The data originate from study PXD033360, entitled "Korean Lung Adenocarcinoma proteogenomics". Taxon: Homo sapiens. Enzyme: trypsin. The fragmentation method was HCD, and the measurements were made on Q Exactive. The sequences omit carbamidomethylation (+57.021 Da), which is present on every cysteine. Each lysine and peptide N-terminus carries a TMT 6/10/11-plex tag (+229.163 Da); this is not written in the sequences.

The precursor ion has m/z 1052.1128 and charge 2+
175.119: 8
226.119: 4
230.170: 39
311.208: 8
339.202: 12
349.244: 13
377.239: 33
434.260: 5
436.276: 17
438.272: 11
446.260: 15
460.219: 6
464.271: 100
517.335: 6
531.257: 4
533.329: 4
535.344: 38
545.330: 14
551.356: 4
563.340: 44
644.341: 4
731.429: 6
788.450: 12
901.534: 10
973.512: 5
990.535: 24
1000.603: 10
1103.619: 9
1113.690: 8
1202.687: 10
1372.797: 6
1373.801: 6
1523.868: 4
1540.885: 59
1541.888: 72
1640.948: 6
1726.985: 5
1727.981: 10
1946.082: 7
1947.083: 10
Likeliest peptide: FSVPAGIVIPSFQALTAR 99%
Modifications: only the fixed ones
Elemental formula: C96[13C]4H160N23[15N]O25
Monoisotopic mass: 2102.2091 Da
Error: +0.9 ppm
Backbone bonds with an ion: 9 of 17
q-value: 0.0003
Protein: Apolipoprotein B-100 (APOB, P04114)
Position in protein: 3869-3886
Neutral mass: 2102.211 Da
Fragment matches:
  464.27 b2
  1541.89 y15 13C
  1540.89 y15
  563.34 b3
  230.17 whole tag
  535.34 a3
  377.24 b1
  990.54 y9
  436.28 a2
  446.26 b2-18
  545.33 b3-18
  349.24 a1
  339.20 int. PAGI
  788.45 b6
  438.27 int. PAGIV
  901.53 b7
  1000.60 b8
  1202.69 y11
  1727.98 y17 13C
  1103.62 y10
  1113.69 b9
  175.12 y1
  460.22 int. PSFQ
  1373.80 y13 13C
  1372.80 y13
  731.43 b5
  973.51 y9-17
  1726.99 y17
  531.26 int. PSFQA
  226.12 int. PAG
  644.34 int. PSFQAL
  1523.87 y15-17
  551.36 int. PAGIVI